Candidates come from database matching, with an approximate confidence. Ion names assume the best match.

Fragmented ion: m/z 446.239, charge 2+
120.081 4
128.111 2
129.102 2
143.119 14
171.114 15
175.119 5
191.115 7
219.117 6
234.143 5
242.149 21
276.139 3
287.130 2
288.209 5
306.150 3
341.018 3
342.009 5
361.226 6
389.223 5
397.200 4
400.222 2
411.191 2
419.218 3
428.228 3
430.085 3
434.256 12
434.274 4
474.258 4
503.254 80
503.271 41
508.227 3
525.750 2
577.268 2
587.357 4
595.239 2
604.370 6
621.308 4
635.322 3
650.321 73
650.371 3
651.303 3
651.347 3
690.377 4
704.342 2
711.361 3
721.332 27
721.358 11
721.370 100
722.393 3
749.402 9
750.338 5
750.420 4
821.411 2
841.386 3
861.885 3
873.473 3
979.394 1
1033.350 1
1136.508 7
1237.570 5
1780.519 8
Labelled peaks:
175.12	y1 +R
503.25	y5
650.32	y6 +F
721.36	y7 +A
171.11	b2 +GI
242.15	b3 +A
389.22	b4 +F
287.13	y2-NH3
704.34	y7-NH3
428.23	b5-H2O
143.12	a2
120.08	F immonium
Candidates:
1. GIAFGAAER, fairly high, 90%
Mods: none
Formula: C39H62N12O12
Theoretical neutral mass: 890.4610 Da
From protein: Malic enzyme (D915_004108, A0A4E0RCT2)
Measured neutral mass: 890.463 Da
Order not fixed by the main ion series: G1-I2, G5-E8

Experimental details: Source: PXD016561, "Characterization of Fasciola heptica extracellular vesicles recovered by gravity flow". This one is from Fasciola hepatica. The sample was digested using trypsin.